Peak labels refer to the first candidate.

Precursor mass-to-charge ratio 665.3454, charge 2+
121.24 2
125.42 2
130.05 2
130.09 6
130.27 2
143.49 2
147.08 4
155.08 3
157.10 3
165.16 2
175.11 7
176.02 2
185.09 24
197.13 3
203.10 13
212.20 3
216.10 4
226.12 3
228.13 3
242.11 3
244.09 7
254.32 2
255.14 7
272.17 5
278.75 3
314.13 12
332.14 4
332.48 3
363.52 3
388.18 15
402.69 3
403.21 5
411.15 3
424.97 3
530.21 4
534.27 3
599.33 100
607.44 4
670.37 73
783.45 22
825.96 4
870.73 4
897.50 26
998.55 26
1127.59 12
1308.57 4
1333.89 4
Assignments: 175.11 -> a(2), 185.09 -> b(2)-H2O, 197.13 -> internal PV, 203.10 -> b(2), 216.10 -> internal TN, 228.13 -> internal NL, 255.14 -> y(2)-NH3, 272.17 -> y(2), 314.13 -> b(3)-H2O, 332.14 -> b(3), 403.21 -> y(3), 530.21 -> b(5)-NH3, 599.33 -> y(5), 670.37 -> y(6), 783.45 -> y(7), 897.50 -> y(8), 998.55 -> y(9), 1127.59 -> y(10)
Interpretation: TTETNLAPVMPR
Confidence in the match: almost certain
Calculated monoisotopic mass: 1328.6758 Da
Mass error: +0.3 ppm
Bond coverage: 8 of 11
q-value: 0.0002
Protein match: Peroxiredoxin (THSYN_19150, A0A2K8UB96)
Organism: Candidatus Thiodictyon
Precursor neutral mass: 1328.676 Da
Order taken from the database: P8-V9, P11-R12

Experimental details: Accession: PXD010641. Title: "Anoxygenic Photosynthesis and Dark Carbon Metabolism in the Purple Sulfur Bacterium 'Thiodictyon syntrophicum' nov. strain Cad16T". Species of origin: Candidatus Thiodictyon syntrophicum str. Cad16. Conditions of this sample: strain: Cad16T; genome: GCA_002813775.1; material: cells from in situ dialysis bag culture; medium: autotrophic Pfennig's medium II; setting: Lake Cadagno chemocline, in situ. Peptides were generated by digestion with trypsin. Fragment spectra were generated by HCD and measured on Q Exactive.